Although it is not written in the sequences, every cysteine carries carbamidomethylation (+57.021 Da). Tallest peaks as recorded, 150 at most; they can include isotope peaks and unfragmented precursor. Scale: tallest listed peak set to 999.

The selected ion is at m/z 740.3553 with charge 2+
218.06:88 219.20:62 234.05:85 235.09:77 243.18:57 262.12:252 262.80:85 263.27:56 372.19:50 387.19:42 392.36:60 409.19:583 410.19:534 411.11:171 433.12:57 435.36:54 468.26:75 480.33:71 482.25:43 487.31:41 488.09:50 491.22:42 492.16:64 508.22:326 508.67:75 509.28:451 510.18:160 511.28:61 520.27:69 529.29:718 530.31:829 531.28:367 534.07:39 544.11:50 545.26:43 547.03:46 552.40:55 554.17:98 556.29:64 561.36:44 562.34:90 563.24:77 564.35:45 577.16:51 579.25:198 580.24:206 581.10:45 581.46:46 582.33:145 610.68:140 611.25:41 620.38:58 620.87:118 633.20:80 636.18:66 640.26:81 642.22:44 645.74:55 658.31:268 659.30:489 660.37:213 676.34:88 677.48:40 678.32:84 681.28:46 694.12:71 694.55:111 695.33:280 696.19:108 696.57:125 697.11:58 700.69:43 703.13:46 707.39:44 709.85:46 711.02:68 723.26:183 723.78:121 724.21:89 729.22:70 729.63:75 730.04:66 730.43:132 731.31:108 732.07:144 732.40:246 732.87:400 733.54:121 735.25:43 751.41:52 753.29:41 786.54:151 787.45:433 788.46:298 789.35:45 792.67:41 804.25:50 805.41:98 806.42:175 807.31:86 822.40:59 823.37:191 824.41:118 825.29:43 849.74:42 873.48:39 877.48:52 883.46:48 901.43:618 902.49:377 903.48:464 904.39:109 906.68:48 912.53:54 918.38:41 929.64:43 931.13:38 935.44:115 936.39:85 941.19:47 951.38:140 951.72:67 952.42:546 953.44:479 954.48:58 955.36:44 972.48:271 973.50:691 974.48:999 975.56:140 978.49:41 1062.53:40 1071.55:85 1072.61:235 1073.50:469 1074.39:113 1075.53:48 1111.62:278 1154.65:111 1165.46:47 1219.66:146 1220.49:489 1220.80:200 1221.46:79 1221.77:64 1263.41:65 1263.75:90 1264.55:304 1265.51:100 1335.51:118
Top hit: NFFVADGAEPDVAK - almost certain, 99%
Theoretical neutral mass: 1478.7042 Da; Precursor error: -5.5 ppm; Share of listed intensity explained: 21%; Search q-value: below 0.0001; Species: Prymnesium parvum
Annotation:
- y2+, 218.06
- y5+, 529.29
- y6+, 658.31
- y8+, 786.54
- y9+, 901.43
- y10+, 972.48
- y11+, 1071.55
- b2+, 262.12
- b3+, 409.19
- b4+, 508.22
- b5+, 579.25
- b7+, 751.41
- b8+, 822.40
- b9+, 951.38
- y9-H2O+, 883.46
- b4-NH3+, 491.22
- b5-H2O+, 561.36
- b5-NH3+, 562.34
- b6-H2O+, 676.34
- b8-NH3+, 805.41
- a2+, 234.05
- a4+, 480.33
- b6-H2O+ isotope, 677.48
- y9+ isotope, 902.49

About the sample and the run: Sample source (organism): Prymnesium parvum. The sample: strain: 12B1; material: lyophilized cell pellet; extract: tryptic peptides (urea/SDS lysate). Digestion was done with trypsin. The fragmentation method was CID, and the measurements were made on Orbitrap Fusion. Expect fragment mass errors of up to 0.5 m/z.